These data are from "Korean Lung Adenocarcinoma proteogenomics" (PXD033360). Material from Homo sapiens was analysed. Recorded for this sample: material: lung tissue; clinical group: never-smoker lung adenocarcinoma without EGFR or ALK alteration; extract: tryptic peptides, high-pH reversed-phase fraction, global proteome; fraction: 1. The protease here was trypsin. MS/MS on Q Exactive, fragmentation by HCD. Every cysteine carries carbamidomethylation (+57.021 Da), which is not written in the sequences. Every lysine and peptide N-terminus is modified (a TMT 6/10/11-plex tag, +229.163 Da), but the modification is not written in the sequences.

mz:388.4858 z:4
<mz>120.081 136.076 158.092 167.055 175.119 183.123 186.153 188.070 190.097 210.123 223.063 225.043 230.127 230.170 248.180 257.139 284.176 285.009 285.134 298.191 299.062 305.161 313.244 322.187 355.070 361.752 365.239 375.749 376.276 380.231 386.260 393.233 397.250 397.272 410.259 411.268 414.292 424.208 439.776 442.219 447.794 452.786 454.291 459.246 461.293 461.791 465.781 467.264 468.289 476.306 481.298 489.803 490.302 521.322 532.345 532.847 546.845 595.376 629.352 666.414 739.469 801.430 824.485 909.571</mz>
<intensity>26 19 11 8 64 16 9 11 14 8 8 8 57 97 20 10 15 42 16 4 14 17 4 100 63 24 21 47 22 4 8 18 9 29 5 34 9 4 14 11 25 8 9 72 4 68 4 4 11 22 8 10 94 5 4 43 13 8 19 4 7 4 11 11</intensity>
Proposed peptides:
* YKATGLHFR, probability 99%
Mods: only the fixed ones | Elemental formula: C67[13C]8H117N17[15N]2O16 | Mass error: +0.4 ppm | Explained intensity: 60% | Bonds covered: 8 of 8 | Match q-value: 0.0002 | Protein match: Ras GTPase-activating-like protein IQGAP1 (IQGAP1, P46940) | Taxon: Homo sapiens
Fragment ions: 120.081 [imm(F)], 136.076 [imm(Y)], 158.092 [y1-NH3+], 175.119 [y1+], 230.127 [y3++], 230.170 [intact tag], 257.139 [int. HF-CO], 285.134 [int. HF], 305.161 [y2-NH3+], 322.187 [y2+], 365.239 [a1+], 375.749 [b2++], 393.233 [b1+], 411.268 [b3++], 442.219 [y3-NH3+], 452.786 [b4-H2O++], 459.246 [y3+], 461.791 [b4++], 481.298 [b5-H2O++], 490.302 [b5++], 546.845 [b6++], 629.352 [y5+], 801.430 [y7+]